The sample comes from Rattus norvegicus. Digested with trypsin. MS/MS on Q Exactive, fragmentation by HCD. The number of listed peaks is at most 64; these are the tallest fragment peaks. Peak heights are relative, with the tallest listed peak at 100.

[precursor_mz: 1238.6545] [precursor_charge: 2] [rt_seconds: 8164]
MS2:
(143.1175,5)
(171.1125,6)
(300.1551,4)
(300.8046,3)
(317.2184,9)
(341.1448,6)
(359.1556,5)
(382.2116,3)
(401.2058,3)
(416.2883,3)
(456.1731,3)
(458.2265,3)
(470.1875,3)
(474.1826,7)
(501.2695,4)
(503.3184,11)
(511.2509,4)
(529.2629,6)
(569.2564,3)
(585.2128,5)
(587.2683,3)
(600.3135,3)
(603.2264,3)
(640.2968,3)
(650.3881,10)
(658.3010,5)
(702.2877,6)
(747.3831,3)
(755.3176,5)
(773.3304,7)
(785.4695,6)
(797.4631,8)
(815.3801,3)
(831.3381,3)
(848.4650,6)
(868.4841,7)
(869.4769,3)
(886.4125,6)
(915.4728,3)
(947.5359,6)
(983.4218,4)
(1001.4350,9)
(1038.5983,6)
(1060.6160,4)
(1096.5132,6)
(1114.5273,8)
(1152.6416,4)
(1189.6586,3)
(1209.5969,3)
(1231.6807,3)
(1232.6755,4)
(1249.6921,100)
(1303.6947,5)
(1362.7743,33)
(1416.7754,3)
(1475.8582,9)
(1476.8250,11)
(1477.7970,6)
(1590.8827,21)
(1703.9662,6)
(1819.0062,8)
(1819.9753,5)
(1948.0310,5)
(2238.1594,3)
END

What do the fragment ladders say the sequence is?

Neutral precursor mass: 2475.294 Da, from m/z 1238.6545 at charge 2+.

From a start of water plus a proton (19.018), the y ions read from the C-terminal end:
y(n) 317.2184: +298.2006 = an open gap
y(n) 416.2883: +99.0699 = V
y(n) 503.3184: +87.0301 = S
y(n) 650.3881: +147.0697 = F
y(n) 797.4631: +147.0750 = F
y(n) 868.4841: +71.0210 = A
y(n) 1038.5983: +170.1142 = a mass that would fit A + V, or G + L/I
y(n) 1152.6416: +114.0433 = N
y(n) 1249.6921: +97.0505 = P
y(n) 1362.7743: +113.0822 = L/I
y(n) 1475.8582: +113.0839 = L/I
y(n) 1590.8827: +115.0245 = D
y(n) 1703.9662: +113.0835 = L/I
y(n) 1819.0062: +115.0400 = D
y(n) 1948.0310: +129.0248 = E
Mass difference, last y ion to MH+: 528.27 = an open gap

With a proton (1.007) as the starting point, the b ladder from the N-terminus reads:
b2 171.1125: +170.1052 = a mass that would fit A + V, or G + L/I
b3 300.1551: +129.0426 = E
b4 401.2058: +101.0507 = T
b5 458.2265: +57.0207 = G
b6 529.2629: +71.0364 = A
b7 658.3010: +129.0381 = E
b8 773.3304: +115.0294 = D
b9 886.4125: +113.0821 = L/I
b10 1001.4350: +115.0225 = D
b11 1114.5273: +113.0923 = L/I

That gives [170.1052]ETGAEDLDLLPN[170.1142]AFFSV[298.2006]; these steps do not settle the rest. L is written for L/I.

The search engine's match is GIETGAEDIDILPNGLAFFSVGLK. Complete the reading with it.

GI accounts for the 170.1052 gap (calc. 170.106).
GL accounts for the 170.1142 gap (calc. 170.106).
GLK accounts for the 298.2006 gap (calc. 298.200).
The peptide's calculated mass is 2475.290 Da.

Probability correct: 99%
Labelled peaks: y3+ +GLK 317.22 | y4+ +V 416.29 | y5+ +S 503.32 | y6+ +F 650.39 | y7+ +F 797.46 | y8+ +A 868.48 | y10+ +GL 1038.60 | y11+ +N 1152.64 | y12+ +P 1249.69 | y13+ +L 1362.77 | y14+ +I 1475.86 | y15+ +D 1590.88 | y16+ +I 1703.97 | y17+ +D 1819.01 | y18+ +E 1948.03 | b2+ +GI 171.11 | b3+ +E 300.16 | b4+ +T 401.21 | b5+ +G 458.23 | b6+ +A 529.26 | b7+ +E 658.30 | b8+ +D 773.33 | b9+ +I 886.41 | b10+ +D 1001.44 | b11+ +I 1114.53 | y12-H2O+ 1231.68 | y12-NH3+ 1232.68 | b6-H2O+ 511.25 | b7-H2O+ 640.30 | b8-H2O+ 755.32 | b10-H2O+ 983.42 | b11-H2O+ 1096.51 | b12-H2O+ 1209.60 | a2+ 143.12 | a6+ 501.27 | int(ETGA) 359.16 | int(PNGLAF) 600.31